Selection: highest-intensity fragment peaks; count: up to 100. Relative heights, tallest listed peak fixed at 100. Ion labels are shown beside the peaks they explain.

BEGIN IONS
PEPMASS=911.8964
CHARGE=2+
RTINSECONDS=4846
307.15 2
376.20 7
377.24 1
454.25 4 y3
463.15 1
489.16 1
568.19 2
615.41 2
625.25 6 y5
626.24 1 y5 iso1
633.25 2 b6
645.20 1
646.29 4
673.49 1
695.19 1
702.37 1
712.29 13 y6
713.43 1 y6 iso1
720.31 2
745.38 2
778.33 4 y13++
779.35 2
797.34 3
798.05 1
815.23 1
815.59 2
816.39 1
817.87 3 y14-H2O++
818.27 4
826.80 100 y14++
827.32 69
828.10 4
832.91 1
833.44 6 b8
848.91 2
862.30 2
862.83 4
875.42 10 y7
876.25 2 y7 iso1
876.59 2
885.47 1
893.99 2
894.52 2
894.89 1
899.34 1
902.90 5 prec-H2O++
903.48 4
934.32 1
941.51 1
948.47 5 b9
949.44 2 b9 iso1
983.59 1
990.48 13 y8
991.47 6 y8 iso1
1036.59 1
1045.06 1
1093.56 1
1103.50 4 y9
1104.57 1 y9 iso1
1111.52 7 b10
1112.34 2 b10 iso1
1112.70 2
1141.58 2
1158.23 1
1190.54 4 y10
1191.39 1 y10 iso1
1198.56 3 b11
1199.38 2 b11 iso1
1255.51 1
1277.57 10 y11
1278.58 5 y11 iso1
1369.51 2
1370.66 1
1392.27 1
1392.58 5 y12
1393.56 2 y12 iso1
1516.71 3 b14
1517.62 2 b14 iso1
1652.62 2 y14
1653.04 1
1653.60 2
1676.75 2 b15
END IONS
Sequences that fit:
  VAPYDSSLDYSGNFC(cam)K [0.99]
Mods: carbamidomethylation on C15
Chemical formula: C80H115N19O28S
Precursor mass error: -5.3 ppm
Backbone bonds with an ion: 13 of 15
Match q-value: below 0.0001
From protein: Citrate synthase (AB1Y20_017497, A0AB34JKF2)
Position in protein: 229-244
Protein's organism: Prymnesium parvum
Measured neutral mass: 1821.778 Da

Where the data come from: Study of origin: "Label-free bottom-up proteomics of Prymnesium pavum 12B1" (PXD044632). The sample was taken from Prymnesium parvum. The sample: strain: 12B1; material: lyophilized cell pellet; extract: tryptic peptides (urea/SDS lysate). The digesting enzyme was trypsin. Data were collected with CID fragmentation on Orbitrap Fusion. Low-resolution MS/MS; allow 0.5 m/z on fragment masses.